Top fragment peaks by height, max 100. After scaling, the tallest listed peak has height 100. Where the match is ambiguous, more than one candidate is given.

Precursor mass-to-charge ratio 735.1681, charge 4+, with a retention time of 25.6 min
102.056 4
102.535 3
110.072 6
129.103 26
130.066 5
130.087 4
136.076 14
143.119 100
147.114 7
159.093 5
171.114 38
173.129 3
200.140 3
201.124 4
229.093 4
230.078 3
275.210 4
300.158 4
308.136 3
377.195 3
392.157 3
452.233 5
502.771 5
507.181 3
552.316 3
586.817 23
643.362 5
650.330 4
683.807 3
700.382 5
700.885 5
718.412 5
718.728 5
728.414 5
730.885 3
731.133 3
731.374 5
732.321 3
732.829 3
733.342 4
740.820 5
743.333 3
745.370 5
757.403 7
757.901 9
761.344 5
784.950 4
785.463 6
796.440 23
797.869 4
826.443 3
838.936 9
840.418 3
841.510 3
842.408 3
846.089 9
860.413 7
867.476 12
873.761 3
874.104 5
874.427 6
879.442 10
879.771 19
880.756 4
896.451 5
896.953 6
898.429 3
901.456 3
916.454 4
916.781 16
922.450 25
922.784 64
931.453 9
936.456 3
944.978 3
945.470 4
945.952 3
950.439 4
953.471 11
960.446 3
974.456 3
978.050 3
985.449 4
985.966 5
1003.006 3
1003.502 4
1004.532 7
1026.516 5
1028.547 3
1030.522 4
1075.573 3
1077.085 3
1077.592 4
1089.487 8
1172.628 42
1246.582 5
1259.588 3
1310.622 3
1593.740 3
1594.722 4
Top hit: SILKLTEPTSGEIIYKGQHLEKLSPR
Match confidence: low
Fragment assignments: immonium Y (136.076), immonium H (110.072), b7+ (785.463), y12++ (728.414), y13++ (784.950), b2+ (201.124), immonium E (102.056), y19++ iso1 (1077.592), y17++ (978.050), a2+ (173.129), y19++ (1077.085), y18++ (1028.547)
Likely also present: AVETGRMWVNDYNNLPAHAPFGGYKK, 4+, precursor 734.62. Ions: y1+ (147.114), b2+ (171.114), y2+ (275.210), b3+ (300.158), y5+ (552.316), b7+ (745.370), y7+ (796.440), y8+ (867.476), b8+ (931.453), y9+ (1004.532), b9+ (1030.522), y10+ (1075.573), y11+ (1172.628), b11+ (1259.588)

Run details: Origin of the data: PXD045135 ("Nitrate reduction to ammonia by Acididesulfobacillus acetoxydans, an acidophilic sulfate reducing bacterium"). organism=Acididesulfobacillus acetoxydans. The sample: strain: DSM 29876; material: cells; medium: anoxic basal medium with glycerol and yeast extract; time: mid-exponential phase; treatment: sulfate as electron acceptor (20 mM sulfate). Proteins were digested with trypsin. The measurements used Orbitrap Exploris 480 as the mass spectrometer and HCD for fragmentation.